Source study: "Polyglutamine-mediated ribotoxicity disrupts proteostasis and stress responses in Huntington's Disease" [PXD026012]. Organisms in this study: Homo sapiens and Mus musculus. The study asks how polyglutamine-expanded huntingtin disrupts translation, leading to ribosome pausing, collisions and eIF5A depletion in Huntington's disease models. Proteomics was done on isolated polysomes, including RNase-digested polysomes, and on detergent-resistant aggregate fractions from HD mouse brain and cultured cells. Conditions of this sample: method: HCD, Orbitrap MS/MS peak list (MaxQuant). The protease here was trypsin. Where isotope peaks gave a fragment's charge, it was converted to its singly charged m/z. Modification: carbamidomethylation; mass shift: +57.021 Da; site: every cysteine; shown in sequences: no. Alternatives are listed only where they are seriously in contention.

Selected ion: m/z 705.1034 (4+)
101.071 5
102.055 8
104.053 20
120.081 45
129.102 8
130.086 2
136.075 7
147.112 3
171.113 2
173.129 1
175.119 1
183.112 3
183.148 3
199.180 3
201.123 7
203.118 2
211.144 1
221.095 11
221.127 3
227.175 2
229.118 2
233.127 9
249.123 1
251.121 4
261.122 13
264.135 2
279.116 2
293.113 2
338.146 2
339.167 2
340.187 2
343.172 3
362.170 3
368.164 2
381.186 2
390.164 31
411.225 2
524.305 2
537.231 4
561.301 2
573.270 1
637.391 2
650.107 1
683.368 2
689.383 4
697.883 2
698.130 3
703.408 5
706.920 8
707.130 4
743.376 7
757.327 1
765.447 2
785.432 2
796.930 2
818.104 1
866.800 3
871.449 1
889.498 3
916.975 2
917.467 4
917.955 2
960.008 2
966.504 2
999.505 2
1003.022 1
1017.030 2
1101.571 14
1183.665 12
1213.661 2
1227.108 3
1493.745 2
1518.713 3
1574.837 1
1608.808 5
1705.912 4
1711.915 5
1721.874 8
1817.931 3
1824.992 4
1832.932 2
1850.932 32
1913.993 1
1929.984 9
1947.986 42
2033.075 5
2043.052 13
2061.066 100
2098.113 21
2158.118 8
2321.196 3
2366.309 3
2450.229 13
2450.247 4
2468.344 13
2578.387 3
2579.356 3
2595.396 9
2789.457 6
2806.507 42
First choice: EAHFVRTNGKEPELLEPIPYEFMA (confidence 90%)
Formula: C129H193N31O38S; Calculated mass: 2816.3844 Da; Precursor mass error: +0.1 ppm; Matched intensity: 60%; Cleavages seen: 10 of 23; Measured neutral mass: 2816.384 Da; Order not shown by the fragments: E1-H3, F4-L14, M23-A24
Peaks accounted for: a1+ (102.055) | immonium M (104.053) | immonium F (120.081) | immonium Y (136.075) | int. PI-CO (183.148) | int. LL-CO (199.180) | int. PI (211.144) | y2+ (221.095) | int. LL (227.175) | int. PY-CO (233.127) | int. FM-CO (251.121) | int. PY (261.122) | int. FM (279.116) | int. YE (293.113) | b3+ (338.146) | int. PEL (340.187) | y3+ (368.164) | int. PYE (390.164) | int. PYEF (537.231) | y6+ (757.327) | b16-H2O++ (916.975) | b16-NH3++ (917.467) | b14+ (1608.808) | b15+ (1721.874) | b16-H2O+ (1832.932) | b16+ (1850.932) | b17-H2O+ (1929.984) | b17+ (1947.986) | a18+ (2033.075) | b18-H2O+ (2043.052) | b18+ (2061.066) | b19+ (2158.118) | b20+ (2321.196) | b21+ (2450.229)